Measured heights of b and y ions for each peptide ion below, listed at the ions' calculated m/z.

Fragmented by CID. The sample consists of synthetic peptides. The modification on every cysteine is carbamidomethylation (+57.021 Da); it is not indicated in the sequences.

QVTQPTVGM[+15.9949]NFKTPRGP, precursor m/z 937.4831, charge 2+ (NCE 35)
mz[329.182]=21 "b3"
mz[329.193]=21 "y3"
mz[426.246]=734 "y4"
mz[457.241]=38 "b4"
mz[458.754]=20 "y8++"
mz[527.294]=521 "y5"
mz[554.293]=20 "b5"
mz[655.341]=154 "b6"
mz[655.389]=154 "y6"
mz[709.366]=449 "y13++"
mz[754.409]=25 "b7"
mz[773.390]=119 "b14++"
mz[773.396]=119 "y14++"
mz[802.457]=140 "y7"
mz[811.431]=30 "b8"
mz[823.920]=999 "y15++"
mz[851.441]=166 "b15++"
mz[873.454]=248 "y16++"
mz[916.500]=286 "y8"
mz[958.466]=27 "b9"
mz[1063.535]=111 "y9"
mz[1072.509]=56 "b10"
mz[1120.557]=324 "y10"
mz[1219.578]=96 "b11"
mz[1219.625]=96 "y11"
mz[1347.673]=72 "b12"
mz[1417.726]=350 "y13"
mz[1448.720]=77 "b13"
mz[1646.832]=19 "y15"

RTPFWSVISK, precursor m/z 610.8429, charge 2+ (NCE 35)
mz[234.145]=335 "y2"
mz[258.156]=22 "b2"
mz[347.229]=178 "y3"
mz[355.209]=87 "b3"
mz[360.208]=3 "y6++"
mz[388.198]=20 "b6++"
mz[433.742]=22 "y7++"
mz[446.297]=80 "y4"
mz[482.269]=27 "y8++"
mz[494.274]=33 "b8++"
mz[502.277]=72 "b4"
mz[533.329]=97 "y5"
mz[688.357]=135 "b5"
mz[719.409]=57 "y6"
mz[775.389]=190 "b6"
mz[866.477]=25 "y7"
mz[874.457]=789 "b7"
mz[963.530]=81 "y8"
mz[987.541]=999 "b8"
mz[1064.578]=88 "y9"
mz[1074.573]=306 "b9"

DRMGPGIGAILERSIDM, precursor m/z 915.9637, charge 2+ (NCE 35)
mz[265.085]=1 "y2"
mz[272.135]=4 "b2"
mz[378.169]=1 "y3"
mz[392.692]=1 "b8++"
mz[403.176]=5 "b3"
mz[428.211]=4 "b9++"
mz[460.197]=5 "b4"
mz[465.201]=1 "y4"
mz[524.279]=1 "y9++"
mz[541.295]=2 "b11++"
mz[557.250]=1 "b5"
mz[609.332]=1 "y11++"
mz[614.271]=5 "b6"
mz[621.302]=51 "y5"
mz[637.842]=1 "y12++"
mz[683.867]=35 "b13++"
mz[686.369]=4 "y13++"
mz[727.356]=31 "b7"
mz[727.383]=31 "b14++"
mz[750.345]=12 "y6"
mz[780.400]=2 "y15++"
mz[783.925]=266 "b15++"
mz[784.377]=266 "b8"
mz[841.438]=999 "b16++"
mz[855.414]=18 "b9"
mz[858.450]=740 "y16++"
mz[863.429]=20 "y7"
mz[968.498]=25 "b10"
mz[976.513]=11 "y8"
mz[1047.550]=8 "y9"
mz[1081.582]=22 "b11"
mz[1104.572]=48 "y10"
mz[1210.625]=64 "b12"
mz[1217.656]=7 "y11"
mz[1274.677]=4 "y12"
mz[1366.726]=1 "b13"
mz[1371.730]=14 "y13"
mz[1428.752]=20 "y14"
mz[1453.758]=1 "b14"
mz[1559.792]=16 "y15"
mz[1566.842]=1 "b15"